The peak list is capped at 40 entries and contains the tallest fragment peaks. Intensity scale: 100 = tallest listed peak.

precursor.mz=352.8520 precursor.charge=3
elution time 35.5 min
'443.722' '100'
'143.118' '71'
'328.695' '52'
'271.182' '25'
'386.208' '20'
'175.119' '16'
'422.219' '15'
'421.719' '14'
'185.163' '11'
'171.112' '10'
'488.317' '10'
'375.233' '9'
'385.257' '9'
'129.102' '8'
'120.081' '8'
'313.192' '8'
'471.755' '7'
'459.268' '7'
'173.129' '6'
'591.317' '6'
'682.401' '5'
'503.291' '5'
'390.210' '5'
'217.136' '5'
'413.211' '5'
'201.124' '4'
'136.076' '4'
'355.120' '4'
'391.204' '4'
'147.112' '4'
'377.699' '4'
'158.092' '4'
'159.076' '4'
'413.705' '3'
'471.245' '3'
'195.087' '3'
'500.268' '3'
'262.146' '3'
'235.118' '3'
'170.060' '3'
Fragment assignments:
175.119	y1
385.257	y3
271.182	y4^2
328.695	y5^2
386.208	y6^2
443.722	y7^2
500.268	y8^2
171.112	b2
158.092	y1-17
377.699	y6-17^2
143.118	a2
Top candidate: GLDDDRPLR [confident, 99%]
Modified residues: none
Elemental formula: C43H73N15O16
Monoisotopic mass: 1055.5360 Da
Precursor error: -1.7 ppm
Backbone bonds with an ion: 7 of 8
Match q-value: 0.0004
Protein match: Eukaryotic translation initiation factor 3 subunit A (EIF3A, A0A061IEX0)
Observed mass: 1055.534 Da

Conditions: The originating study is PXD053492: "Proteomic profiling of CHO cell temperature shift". Sample organism: Cricetulus griseus. Sample details: strain: CHO-K1 (monoclonal antibody producing); material: cells; medium: SFM-II; treatment: 37 °C (no shift). Protease used: trypsin. Recorded with HCD fragmentation (instrument: Orbitrap Eclipse).